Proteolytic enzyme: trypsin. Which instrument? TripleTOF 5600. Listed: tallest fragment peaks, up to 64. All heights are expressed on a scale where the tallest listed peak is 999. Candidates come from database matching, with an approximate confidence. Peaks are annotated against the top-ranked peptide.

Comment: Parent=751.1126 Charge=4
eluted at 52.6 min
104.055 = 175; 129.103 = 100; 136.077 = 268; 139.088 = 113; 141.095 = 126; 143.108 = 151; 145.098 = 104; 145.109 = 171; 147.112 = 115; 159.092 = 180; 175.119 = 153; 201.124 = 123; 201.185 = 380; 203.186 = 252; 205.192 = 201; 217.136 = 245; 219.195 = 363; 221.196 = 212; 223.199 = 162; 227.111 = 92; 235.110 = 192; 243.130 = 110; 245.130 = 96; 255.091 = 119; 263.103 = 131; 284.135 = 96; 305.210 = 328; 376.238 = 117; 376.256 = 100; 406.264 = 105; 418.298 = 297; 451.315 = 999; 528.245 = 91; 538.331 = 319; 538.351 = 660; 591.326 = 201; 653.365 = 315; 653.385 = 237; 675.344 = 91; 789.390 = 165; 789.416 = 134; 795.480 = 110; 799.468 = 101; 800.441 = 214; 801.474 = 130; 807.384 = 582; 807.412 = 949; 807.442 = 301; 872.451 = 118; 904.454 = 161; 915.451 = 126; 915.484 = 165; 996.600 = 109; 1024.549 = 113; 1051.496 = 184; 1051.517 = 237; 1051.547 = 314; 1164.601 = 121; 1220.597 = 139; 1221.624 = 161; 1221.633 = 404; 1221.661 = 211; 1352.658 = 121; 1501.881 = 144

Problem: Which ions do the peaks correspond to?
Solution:
mz,ion
104.055,imm. M
305.210,tag ion
406.264,b1
451.315,y1
538.351,y2
653.385,y3
789.416,b5-H2O
800.441,y4
807.412,b5
904.454,b6
915.484,y5
1051.547,b7
1164.601,b8
1221.633,b9
1352.658,b10

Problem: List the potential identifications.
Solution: [+304.2054]-TGQTDPFLGMMMGLGGGMDFDSK[+304.2054] - firm, 99%

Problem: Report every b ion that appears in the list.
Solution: b1, b5, b6, b7, b8, b9 and b10.